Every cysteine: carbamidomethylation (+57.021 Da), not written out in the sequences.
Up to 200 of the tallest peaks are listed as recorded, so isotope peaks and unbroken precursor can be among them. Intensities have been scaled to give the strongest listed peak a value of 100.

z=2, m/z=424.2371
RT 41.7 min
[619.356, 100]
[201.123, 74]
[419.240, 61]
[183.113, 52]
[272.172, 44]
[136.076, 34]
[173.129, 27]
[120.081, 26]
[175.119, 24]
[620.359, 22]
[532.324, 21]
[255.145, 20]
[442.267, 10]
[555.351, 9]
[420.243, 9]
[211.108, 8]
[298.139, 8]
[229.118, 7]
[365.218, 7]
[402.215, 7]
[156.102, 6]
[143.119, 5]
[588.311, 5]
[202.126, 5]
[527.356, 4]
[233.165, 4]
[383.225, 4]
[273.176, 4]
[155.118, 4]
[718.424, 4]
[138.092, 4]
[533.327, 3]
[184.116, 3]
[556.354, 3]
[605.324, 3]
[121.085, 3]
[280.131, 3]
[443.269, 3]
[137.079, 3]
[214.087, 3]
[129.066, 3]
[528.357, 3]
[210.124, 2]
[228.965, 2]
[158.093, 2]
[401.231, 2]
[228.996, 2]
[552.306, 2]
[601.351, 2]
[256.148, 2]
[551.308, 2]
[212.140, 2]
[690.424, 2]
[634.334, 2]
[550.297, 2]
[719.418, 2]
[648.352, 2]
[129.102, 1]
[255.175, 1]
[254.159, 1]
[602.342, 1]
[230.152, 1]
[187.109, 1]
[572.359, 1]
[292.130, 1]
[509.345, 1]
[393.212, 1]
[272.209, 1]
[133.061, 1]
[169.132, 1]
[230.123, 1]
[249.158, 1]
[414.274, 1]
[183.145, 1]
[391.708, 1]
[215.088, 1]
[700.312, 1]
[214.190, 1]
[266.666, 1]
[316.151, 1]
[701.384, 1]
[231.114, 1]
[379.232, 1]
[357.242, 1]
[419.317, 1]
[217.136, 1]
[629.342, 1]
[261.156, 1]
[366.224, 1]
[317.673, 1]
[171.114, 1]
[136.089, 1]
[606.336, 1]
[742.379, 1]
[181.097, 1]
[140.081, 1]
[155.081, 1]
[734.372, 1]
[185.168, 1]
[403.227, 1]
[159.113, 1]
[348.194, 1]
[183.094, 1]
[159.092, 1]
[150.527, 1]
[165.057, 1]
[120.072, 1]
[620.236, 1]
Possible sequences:
  EVSLFPR (prob. 99%)
Mods: none | Explained intensity: 63% | Precursor neutral mass: 846.460 Da | Order not fixed by the main ion series: none
Fragment ions: 120.081 (imm F); 121.085 (imm F isotope); 158.093 (y1-NH3); 159.113 (internal-VS-CO); 175.119 (y1); 187.109 (internal-VS); 201.123 (a2); 202.126 (a2 isotope); 211.108 (b2-H2O); 229.118 (b2); 230.123 (b2 isotope); 254.159 (y2-H2O); 255.145 (y2-NH3); 256.148 (y2-NH3 isotope); 266.666 (y4^2); 272.172 (y2); 273.176 (y2 isotope); 298.139 (b3-H2O); 316.151 (b3); 348.194 (internal-SLF); 401.231 (y3-H2O); 402.215 (y3-NH3); 419.240 (y3); 420.243 (y3 isotope); 532.324 (y4); 533.327 (y4 isotope); 601.351 (y5-H2O); 619.356 (y5); 620.359 (y5 isotope); 718.424 (y6)

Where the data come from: The sample: organism: Metallosphaera javensis; material: whole cells; treatment: none (host monoculture). Digestion protease: trypsin. Run on Orbitrap Exploris 480, fragmented with HCD.